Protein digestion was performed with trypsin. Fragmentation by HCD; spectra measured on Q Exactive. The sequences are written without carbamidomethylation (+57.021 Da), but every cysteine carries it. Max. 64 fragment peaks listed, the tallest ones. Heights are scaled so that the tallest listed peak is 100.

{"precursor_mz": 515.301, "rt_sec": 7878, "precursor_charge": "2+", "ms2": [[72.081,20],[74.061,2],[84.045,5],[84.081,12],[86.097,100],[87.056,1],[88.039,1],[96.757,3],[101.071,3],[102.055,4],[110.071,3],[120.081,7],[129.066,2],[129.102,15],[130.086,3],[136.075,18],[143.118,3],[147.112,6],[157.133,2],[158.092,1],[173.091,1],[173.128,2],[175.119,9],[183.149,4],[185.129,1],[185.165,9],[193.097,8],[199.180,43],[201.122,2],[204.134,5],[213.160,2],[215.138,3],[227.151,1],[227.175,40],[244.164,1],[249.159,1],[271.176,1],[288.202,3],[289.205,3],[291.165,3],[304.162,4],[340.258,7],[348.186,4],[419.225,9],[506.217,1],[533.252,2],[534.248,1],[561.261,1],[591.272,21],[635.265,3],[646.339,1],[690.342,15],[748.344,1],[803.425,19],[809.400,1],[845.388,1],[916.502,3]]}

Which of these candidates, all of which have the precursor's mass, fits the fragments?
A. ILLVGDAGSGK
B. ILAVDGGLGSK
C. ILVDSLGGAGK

A
Compare the matched b and y ions: 12 for A, 5 for B and 5 for C.

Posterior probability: 0.99
Peaks accounted for:
- 147.112: y1+
- 204.134: y2+
- 291.165: y3+
- 348.186: y4+
- 419.225: y5+
- 534.248: y6+
- 591.272: y7+
- 690.342: y8+
- 803.425: y9+
- 916.502: y10+
- 227.175: b2+
- 340.258: b3+
- 129.102: y1-H2O+
- 130.086: y1-NH3+
- 199.180: a2+
- 101.071: int(AG-CO)
- 129.066: int(AG)
- 185.165: int(LV-CO)
- 213.160: int(LV)
- 72.081: imm V
- 84.081: imm K-NH3
- 86.097: imm L/I
- 88.039: imm D